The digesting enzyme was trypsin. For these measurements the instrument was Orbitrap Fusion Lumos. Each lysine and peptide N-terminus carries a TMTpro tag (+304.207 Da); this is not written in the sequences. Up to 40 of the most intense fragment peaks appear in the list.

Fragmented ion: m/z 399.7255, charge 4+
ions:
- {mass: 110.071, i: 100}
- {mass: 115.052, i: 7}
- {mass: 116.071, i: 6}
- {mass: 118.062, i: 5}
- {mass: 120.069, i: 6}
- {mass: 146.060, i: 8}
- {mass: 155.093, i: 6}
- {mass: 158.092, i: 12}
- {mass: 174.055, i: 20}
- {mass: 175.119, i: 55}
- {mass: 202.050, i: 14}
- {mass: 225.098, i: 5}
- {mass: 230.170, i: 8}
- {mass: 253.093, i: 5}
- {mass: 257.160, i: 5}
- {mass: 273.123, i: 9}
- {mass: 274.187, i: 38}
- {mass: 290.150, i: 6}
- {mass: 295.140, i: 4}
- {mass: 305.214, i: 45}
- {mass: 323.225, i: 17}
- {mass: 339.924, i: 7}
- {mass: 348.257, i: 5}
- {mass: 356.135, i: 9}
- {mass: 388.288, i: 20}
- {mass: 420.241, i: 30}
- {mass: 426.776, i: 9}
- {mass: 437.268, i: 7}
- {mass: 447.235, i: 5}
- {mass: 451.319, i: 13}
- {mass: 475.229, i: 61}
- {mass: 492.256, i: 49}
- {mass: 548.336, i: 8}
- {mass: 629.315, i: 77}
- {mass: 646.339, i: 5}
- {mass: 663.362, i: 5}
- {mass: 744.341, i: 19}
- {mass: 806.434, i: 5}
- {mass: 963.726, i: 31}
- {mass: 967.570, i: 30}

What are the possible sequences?
  DKDHW[+31.9898]VR (90%)

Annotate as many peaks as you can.
- immonium H, 110.071
- y1-NH3, 158.092
- y1, 175.119
- internal DH-CO, 225.098
- internal DH, 253.093
- y2-NH3, 257.160
- y2, 274.187
- intact tag, 305.214
- internal HW[+31.9898], 356.135
- b1, 420.241
- b2++, 426.776
- y3-NH3, 475.229
- y3, 492.256
- internal KD, 548.336
- y4, 629.315
- y5, 744.341
- b3, 967.570